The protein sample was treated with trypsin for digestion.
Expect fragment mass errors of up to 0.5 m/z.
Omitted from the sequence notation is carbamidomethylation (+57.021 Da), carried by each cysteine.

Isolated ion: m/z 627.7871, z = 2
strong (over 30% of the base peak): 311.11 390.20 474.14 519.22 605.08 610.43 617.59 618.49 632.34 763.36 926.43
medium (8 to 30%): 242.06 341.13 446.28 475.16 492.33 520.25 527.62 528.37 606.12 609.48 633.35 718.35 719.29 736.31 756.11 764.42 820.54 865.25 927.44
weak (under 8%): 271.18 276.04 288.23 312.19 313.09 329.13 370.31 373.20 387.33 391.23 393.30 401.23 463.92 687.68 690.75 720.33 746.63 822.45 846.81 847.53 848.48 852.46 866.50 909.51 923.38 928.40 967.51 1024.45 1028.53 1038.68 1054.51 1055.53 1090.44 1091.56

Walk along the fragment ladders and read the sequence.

From precursor m/z 627.7871 and charge 2+, the neutral mass comes to 1253.560 Da.

Starting from water plus a proton (19.018), the y series reads from the C-terminus:
y2 276.04: +257.02 = a gap consistent with A + W, or C(+57.02) + P, or E + K/Q, or R + T
y3 390.20: +114.16 = N
y4 519.22: +129.02 = E
y5 632.34: +113.12 = L/I
y6 763.36: +131.02 = M
y7 926.43: +163.07 = Y
y8 1054.51: +128.08 = K/Q
Mass difference, last y ion to MH+: 200.06 = a gap consistent with A + E, or L/I + S, or T + V

The b series is read from the N-terminus and starts from a proton (1.007):
b(n) 329.13: +328.12 = an unread stretch
b(n) 492.33: +163.20 = Y
b(n) 736.31: +243.98 = a gap consistent with D + E, or F + P, or L/I + M, or M(+15.99) + P
b(n) 865.25: +128.94 = E
Spacing between the final b ion and MH+ minus water: 371.31 = an unread stretch

Putting the steps together: (200.06 Da)(K/Q)YMLEN(257.02 Da). This is not a full sequence. I and L are not distinguished.

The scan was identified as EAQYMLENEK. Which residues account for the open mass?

EA accounts for the 200.06 gap (calc. 200.080).
EK accounts for the 257.02 gap (calc. 257.138).
Total: 1253.560 Da calculated, 1253.560 Da from the precursor.

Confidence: near certain, 99%
Annotated peaks: y2 (276.04); y3 (390.20); y4 (519.22); y5 (632.34); y6 (763.36); y7 (926.43); y8 (1054.51); y8++ (527.62); b3 (329.13); b4 (492.33); b6 (736.31); b7 (865.25); b3-H2O (311.11); b4-H2O (474.14); b6-H2O (718.35); b9-H2O (1090.44); y3 iso1 (391.23); y4 iso1 (520.25); y5 iso1 (633.35); y6 iso1 (764.42); y7 iso1 (927.44); y8 iso1 (1055.53)